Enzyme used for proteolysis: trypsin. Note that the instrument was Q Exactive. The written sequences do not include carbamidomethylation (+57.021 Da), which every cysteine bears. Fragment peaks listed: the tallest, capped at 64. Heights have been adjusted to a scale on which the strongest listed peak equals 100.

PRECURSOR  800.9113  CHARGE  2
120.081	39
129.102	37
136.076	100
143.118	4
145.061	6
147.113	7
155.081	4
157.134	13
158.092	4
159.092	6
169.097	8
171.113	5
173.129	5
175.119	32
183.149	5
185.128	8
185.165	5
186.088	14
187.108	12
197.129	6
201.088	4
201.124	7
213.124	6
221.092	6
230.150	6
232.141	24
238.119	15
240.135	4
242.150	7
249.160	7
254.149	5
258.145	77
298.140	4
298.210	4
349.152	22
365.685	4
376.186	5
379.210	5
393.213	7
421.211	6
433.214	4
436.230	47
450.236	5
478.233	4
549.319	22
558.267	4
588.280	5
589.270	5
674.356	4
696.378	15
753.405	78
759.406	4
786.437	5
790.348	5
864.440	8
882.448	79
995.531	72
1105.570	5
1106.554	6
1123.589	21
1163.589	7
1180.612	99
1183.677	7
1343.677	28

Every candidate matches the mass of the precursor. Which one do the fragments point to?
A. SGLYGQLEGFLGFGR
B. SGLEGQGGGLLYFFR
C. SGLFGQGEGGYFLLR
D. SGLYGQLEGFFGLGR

Option A, SGLYGQLEGFLGFGR.

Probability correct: 99%
What each peak is: 120.081 [F immonium]; 136.076 [Y immonium]; 143.118 [int GL-CO]; 145.061 [b2+]; 158.092 [y1-NH3+]; 171.113 [int GL]; 175.119 [y1+]; 186.088 [int GQ]; 221.092 [int YG]; 230.150 [a3+]; 232.141 [y2+]; 240.135 [b3-H2O+]; 242.150 [int QL]; 258.145 [b3+]; 349.152 [int YGQ]; 379.210 [y3+]; 393.213 [a4+]; 421.211 [b4+]; 433.214 [y8-NH3++]; 436.230 [y4+]; 450.236 [a5+]; 478.233 [b5+]; 549.319 [y5+]; 588.280 [b6-H2O+]; 589.270 [b6-NH3+]; 696.378 [y6+]; 753.405 [y7+]; 864.440 [y8-H2O+]; 882.448 [y8+]; 995.531 [y9+]; 1105.570 [y10-H2O+]; 1106.554 [y10-NH3+]; 1123.589 [y10+]; 1163.589 [y11-NH3+]; 1180.612 [y11+]; 1343.677 [y12+]